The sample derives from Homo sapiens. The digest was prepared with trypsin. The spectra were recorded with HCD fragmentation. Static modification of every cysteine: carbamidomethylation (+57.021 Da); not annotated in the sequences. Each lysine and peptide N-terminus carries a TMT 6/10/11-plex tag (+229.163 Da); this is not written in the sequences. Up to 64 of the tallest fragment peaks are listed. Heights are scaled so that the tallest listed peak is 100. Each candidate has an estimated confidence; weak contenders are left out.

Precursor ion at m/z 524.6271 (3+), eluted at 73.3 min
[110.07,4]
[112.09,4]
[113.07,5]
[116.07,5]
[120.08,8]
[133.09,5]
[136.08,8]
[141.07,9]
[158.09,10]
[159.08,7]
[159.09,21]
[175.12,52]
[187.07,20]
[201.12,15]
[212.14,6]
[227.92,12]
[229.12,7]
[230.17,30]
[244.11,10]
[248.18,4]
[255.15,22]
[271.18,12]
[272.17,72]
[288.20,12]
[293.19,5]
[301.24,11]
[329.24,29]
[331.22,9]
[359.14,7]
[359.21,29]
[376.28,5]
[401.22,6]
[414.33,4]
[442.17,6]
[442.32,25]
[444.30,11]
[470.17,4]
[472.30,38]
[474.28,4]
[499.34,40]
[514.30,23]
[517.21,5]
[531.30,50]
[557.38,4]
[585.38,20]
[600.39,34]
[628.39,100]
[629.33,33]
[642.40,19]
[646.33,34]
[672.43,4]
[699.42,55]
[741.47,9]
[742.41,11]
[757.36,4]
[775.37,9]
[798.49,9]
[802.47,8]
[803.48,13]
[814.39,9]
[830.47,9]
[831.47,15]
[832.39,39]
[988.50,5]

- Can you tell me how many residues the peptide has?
  It contains 12 residues.

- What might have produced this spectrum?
  EIIGGMLDIEPR
Match probability: 99%
Could also be: none found

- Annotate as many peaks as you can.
  y1: 175.12
y2: 272.17
y3: 401.22
y4: 514.30
y5: 629.33
y6: 742.41
b1: 359.21
b2: 472.30
b3: 585.38
b4: 642.40
b5: 699.42
b6: 830.47
y1-NH3: 158.09
y2-NH3: 255.15
a1: 331.22
a2: 444.30
a3: 557.38
a6: 802.47
immonium R-NH3: 112.09
intact tag: 230.17